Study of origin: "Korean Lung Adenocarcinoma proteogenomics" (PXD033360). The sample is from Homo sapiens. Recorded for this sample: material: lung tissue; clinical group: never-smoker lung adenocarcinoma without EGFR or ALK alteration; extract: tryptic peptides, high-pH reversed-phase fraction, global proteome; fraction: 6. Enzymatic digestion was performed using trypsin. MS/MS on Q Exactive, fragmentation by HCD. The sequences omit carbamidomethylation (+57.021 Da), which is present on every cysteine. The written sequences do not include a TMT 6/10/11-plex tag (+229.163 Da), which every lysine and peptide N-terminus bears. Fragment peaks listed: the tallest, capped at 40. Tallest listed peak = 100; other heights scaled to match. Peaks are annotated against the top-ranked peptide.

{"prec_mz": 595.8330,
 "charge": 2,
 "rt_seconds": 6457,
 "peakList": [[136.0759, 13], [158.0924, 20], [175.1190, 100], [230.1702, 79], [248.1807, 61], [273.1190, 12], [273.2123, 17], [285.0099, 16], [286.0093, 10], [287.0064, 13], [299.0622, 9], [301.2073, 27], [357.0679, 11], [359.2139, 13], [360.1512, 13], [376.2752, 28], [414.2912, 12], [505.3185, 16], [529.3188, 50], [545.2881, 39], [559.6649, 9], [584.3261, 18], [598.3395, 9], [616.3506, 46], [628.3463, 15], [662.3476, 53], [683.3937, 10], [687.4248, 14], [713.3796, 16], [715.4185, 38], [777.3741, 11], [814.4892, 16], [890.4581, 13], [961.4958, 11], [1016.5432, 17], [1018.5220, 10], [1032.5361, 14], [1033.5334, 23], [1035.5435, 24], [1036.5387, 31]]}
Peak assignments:
y1 +R: 175.1190
y6: 662.3476
y7 +D: 777.3741
y8 +L: 890.4581
b1 +A: 301.2073
b2 +L: 414.2912
b3 +D: 529.3188
b4 +S: 616.3506
b5 +V: 715.4185
b6 +V: 814.4892
b8 +SD: 1016.5432
y1-NH3: 158.0924
y2-NH3: 273.1190
y3-NH3: 360.1512
b4-H2O: 598.3395
a1: 273.2123
a5: 687.4248
intact tag: 230.1702
Likeliest peptide: ALDSVVSDR
Posterior probability: 0.99
Close rivals: -
Molecular formula: C47[13C]4H88N13[15N]O18
Calculated monoisotopic mass: 1189.6506 Da
Error: +0.7 ppm
Intensity explained: 57%
Precursor neutral mass: 1189.651 Da